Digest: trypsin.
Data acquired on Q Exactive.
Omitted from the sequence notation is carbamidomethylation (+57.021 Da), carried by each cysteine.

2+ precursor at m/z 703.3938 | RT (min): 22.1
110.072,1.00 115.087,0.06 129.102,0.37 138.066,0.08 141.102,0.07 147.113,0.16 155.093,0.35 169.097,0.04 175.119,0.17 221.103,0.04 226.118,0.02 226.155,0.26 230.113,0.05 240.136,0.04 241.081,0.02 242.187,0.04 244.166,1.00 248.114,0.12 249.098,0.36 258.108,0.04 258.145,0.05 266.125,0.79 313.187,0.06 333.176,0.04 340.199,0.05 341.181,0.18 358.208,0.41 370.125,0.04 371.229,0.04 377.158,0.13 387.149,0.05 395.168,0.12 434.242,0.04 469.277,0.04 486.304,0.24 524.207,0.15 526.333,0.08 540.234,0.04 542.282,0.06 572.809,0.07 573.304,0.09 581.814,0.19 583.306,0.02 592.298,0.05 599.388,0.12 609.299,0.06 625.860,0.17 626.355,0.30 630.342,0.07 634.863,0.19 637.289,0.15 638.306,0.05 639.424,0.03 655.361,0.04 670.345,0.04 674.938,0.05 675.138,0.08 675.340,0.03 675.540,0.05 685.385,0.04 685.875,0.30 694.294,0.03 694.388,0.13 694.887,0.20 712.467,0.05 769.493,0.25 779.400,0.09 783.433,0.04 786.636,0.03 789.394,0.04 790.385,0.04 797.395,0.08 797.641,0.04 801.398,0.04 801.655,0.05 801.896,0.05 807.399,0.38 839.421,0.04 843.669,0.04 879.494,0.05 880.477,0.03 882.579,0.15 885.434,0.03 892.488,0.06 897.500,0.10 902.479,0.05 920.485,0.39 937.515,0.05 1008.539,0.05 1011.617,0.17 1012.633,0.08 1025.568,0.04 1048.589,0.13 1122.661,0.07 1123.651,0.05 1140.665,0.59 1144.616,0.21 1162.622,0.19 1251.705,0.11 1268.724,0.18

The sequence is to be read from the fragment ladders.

The 2+ precursor at m/z 703.3938 corresponds to a neutral mass of 1404.773 Da.

y series, C-terminal residue first, counted from water plus a proton (19.018):
y1 147.113: +128.095 = K
y2 244.166: +97.053 = P
y3 358.208: +114.042 = N
y4 486.304: +128.096 = K
y5 599.388: +113.084 = L/I
y6 712.467: +113.079 = L/I
y7 769.493: +57.026 = G
y8 882.579: +113.086 = L/I
y9 1011.617: +129.038 = E
y10 1140.665: +129.048 = E
y11 1268.724: +128.059 = Q
Remaining mass between the last y ion and MH+: 137.06 = H

b series, read from the N-terminus, starting from a proton (1.007):
b2 266.125: +265.118 = a gap that may be H + Q (this step gives no order)
b3 395.168: +129.043 = E
b4 524.207: +129.039 = E
b5 637.289: +113.082 = L/I
b7 807.399: +170.110 = a gap that may be A + V, or G + L/I (this step gives no order)
b8 920.485: +113.086 = L/I
b9 1048.589: +128.104 = K
b10 1162.622: +114.033 = N
Last b ion to whole peptide (MH+, less water): 225.15 = a gap that may be K + P (this step gives no order)

Peptide match HQEELGLIKNPK; calc. mass 1404.773 Da. Note that the steps do not separate L from I.

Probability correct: 0.99
Identified fragments: 147.113 is y1 | 244.166 is y2 | 358.208 is y3 | 486.304 is y4 | 599.388 is y5 | 712.467 is y6 | 769.493 is y7 | 882.579 is y8 | 1011.617 is y9 | 1140.665 is y10 | 1268.724 is y11 | 634.863 is y11²⁺ | 266.125 is b2 | 395.168 is b3 | 524.207 is b4 | 637.289 is b5 | 807.399 is b7 | 920.485 is b8 | 1048.589 is b9 | 1162.622 is b10 | 581.814 is b10²⁺ | 630.342 is b11²⁺ | 129.102 is y1-H2O | 226.155 is y2-H2O | 340.199 is y3-H2O | 341.181 is y3-NH3 | 469.277 is y4-NH3 | 1122.661 is y10-H2O | 1251.705 is y11-NH3 | 625.860 is y11-H2O²⁺ | 626.355 is y11-NH3²⁺ | 248.114 is b2-H2O | 249.098 is b2-NH3 | 377.158 is b3-H2O | 789.394 is b7-H2O | 902.479 is b8-H2O | 1144.616 is b10-H2O | 572.809 is b10-H2O²⁺ | 573.304 is b10-NH3²⁺ | 609.299 is a5 | 779.400 is a7 | 892.488 is a8 | 694.388 is precursor-H2O²⁺ | 694.887 is precursor-NH3²⁺ | 230.113 is int QE-CO | 242.187 is int IK | 258.108 is int QE | 387.149 is int QEE | 110.072 is H immonium